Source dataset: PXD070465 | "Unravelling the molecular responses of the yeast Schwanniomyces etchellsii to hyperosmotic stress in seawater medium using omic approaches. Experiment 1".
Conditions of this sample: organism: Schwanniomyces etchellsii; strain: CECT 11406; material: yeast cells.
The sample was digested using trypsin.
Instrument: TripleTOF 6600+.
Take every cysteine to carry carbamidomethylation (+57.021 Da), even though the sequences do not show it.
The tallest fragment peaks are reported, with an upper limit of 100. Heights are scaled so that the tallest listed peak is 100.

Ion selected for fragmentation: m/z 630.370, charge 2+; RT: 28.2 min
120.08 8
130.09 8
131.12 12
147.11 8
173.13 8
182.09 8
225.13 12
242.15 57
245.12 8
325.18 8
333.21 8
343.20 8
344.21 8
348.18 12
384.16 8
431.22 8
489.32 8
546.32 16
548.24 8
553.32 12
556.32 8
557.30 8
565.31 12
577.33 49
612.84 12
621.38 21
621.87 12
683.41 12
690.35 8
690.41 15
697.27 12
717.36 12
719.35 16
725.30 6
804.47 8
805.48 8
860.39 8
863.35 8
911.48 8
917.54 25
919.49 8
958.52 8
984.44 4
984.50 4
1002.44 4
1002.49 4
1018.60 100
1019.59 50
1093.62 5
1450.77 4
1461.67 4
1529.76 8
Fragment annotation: 120.08 imm. F, 130.09 y1-17, 147.11 y1, 225.13 b2-17, 242.15 b2, 325.18 b3-18, 565.31 y10-17^2+, 577.33 y5, 621.38 precursor-18^2+, 621.87 precursor-17^2+, 683.41 b6, 690.41 y6, 804.47 y7, 917.54 y8, 1018.60 y9
Peptide call: IQTLNIPFVSK
P(correct): 99%
Not ruled out: -
Mods: none
Chemical formula: C59H98N14O16
Explained intensity: 50%
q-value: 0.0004
Neutral mass: 1258.725 Da